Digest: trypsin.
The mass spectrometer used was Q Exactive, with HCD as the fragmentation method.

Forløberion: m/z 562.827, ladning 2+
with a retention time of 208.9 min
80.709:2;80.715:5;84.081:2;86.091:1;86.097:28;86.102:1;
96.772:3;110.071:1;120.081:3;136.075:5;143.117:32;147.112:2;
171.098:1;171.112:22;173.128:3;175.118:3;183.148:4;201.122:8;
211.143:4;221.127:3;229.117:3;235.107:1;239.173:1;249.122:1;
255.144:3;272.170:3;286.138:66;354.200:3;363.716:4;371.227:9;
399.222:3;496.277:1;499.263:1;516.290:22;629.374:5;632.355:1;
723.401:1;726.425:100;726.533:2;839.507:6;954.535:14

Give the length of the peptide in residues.
Number of residues: 10.

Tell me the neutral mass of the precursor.
1123.639 Da; that is (m/z − 1.00728) times 2.

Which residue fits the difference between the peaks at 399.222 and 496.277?
A gap of 97.055 fits proline (P), residue mass 97.053.

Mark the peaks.
175.12 = y(1) +R, 272.17 = y(2) +P, 516.29 = y(4) +PF, 629.37 = y(5) +L, 726.43 = y(6) +P, 363.72 = y(6)^2+, 839.51 = y(7) +L, 954.54 = y(8) +D, 171.11 = b(2) +GI, 286.14 = b(3) +D, 399.22 = b(4) +L, 496.28 = b(5) +P, 255.14 = y(2)-17, 499.26 = y(4)-17, 143.12 = a(2), 371.23 = a(4), 183.15 = internal-LP-28, 201.12 = internal-ID-28, 211.14 = internal-LP, 229.12 = internal-ID, 86.10 = immonium L/I, 120.08 = immonium F

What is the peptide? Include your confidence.
GIDLPLPFPR
How sure: 99%

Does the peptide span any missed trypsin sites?
None present.

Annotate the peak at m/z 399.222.
What appears at m/z 399.222 is b(4), namely the first 4 residues (GIDL), charge 1+.

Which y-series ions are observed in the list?
y1, y2, y4, y5, y6, y7 and y8.